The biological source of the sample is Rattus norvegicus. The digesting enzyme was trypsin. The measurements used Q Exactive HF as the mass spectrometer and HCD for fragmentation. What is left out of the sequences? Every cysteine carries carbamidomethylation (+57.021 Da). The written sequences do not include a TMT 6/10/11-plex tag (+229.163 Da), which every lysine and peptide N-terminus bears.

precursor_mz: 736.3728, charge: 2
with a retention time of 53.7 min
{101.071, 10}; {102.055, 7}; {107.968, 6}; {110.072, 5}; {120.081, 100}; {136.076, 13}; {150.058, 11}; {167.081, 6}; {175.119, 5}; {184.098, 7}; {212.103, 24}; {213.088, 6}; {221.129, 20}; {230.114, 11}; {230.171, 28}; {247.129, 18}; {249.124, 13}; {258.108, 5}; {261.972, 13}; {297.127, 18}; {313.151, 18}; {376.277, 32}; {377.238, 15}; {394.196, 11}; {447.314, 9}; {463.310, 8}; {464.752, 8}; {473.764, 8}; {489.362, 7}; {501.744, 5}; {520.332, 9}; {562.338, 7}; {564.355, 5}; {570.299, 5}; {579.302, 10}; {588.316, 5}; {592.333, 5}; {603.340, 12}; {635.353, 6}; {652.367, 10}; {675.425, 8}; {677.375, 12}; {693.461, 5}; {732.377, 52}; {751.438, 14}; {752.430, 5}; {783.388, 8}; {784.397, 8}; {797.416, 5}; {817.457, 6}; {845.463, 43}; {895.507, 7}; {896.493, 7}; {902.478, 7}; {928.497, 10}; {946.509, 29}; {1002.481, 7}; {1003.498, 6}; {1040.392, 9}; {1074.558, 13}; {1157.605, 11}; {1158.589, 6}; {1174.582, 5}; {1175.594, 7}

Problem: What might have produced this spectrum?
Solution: FPEELTQTFM
Confidence: secure

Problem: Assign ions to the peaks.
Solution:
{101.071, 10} imm. Q; {102.055, 7} imm. E; {107.968, 6} ?; {110.072, 5} ?; {120.081, 100} imm. F; {136.076, 13} ?; {150.058, 11} y1; {167.081, 6} ?; {175.119, 5} ?; {184.098, 7} ?; {212.103, 24} int(TQ-H2O); {213.088, 6} ?; {221.129, 20} int(TF-CO); {230.114, 11} int(TQ); {230.171, 28} tag ion; {247.129, 18} ?; {249.124, 13} int(TF); {258.108, 5} ?; {261.972, 13} ?; {297.127, 18} y2; {313.151, 18} ?; {376.277, 32} ?; {377.238, 15} b1; {394.196, 11} ?; {447.314, 9} ?; {463.310, 8} ?; {464.752, 8} ?; {473.764, 8} ?; {489.362, 7} ?; {501.744, 5} ?; {520.332, 9} ?; {562.338, 7} ?; {564.355, 5} ?; {570.299, 5} ?; {579.302, 10} ?; {588.316, 5} ?; {592.333, 5} ?; {603.340, 12} b3; {635.353, 6} ?; {652.367, 10} ?; {675.425, 8} ?; {677.375, 12} ?; {693.461, 5} ?; {732.377, 52} b4; {751.438, 14} ?; {752.430, 5} ?; {783.388, 8} ?; {784.397, 8} ?; {797.416, 5} ?; {817.457, 6} ?; {845.463, 43} b5; {895.507, 7} ?; {896.493, 7} ?; {902.478, 7} ?; {928.497, 10} b6-H2O; {946.509, 29} b6; {1002.481, 7} ?; {1003.498, 6} ?; {1040.392, 9} ?; {1074.558, 13} b7; {1157.605, 11} b8-H2O; {1158.589, 6} b8-NH3; {1174.582, 5} ?; {1175.594, 7} ?

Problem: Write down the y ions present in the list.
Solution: y1 and y2.

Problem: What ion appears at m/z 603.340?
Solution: m/z 603.340 represents b3, namely the first 3 residues (FPE), charge 1+.